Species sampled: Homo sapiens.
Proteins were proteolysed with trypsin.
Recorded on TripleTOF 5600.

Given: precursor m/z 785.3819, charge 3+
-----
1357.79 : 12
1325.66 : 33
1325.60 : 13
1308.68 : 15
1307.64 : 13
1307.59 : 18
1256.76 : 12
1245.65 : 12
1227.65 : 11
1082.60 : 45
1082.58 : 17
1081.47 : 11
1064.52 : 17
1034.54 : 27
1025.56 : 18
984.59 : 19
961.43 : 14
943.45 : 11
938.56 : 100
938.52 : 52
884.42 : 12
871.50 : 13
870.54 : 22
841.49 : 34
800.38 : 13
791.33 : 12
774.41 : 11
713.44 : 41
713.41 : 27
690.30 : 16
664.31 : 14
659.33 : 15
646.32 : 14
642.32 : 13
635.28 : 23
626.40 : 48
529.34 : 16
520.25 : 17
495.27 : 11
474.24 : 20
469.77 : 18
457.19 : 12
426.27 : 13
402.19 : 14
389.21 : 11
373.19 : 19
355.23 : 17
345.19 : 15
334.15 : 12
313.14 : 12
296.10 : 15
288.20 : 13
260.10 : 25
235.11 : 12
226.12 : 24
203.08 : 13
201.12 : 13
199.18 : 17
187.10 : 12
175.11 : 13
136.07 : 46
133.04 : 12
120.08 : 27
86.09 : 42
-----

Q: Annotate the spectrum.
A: 288.20 y2; 529.34 y4; 626.40 y5; 713.44 y6; 841.49 y7; 938.56 y8; 469.77 y8 2+; 1025.56 y9; 1082.60 y10; 1245.65 y11; 203.08 b2; 260.10 b3; 373.19 b4; 635.28 b6; 1227.65 y11-H2O; 345.19 a4; 86.09 imm. L/I; 133.04 imm. C(cam)

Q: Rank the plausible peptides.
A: MAGIFDVNTC(cam)YGSPQSPQLIR
P(correct): 0.99

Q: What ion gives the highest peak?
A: The peak at m/z 938.56 is y8: the last 8 residues (PQSPQLIR), charge 1+.

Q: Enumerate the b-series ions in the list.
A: b2, b3, b4 and b6.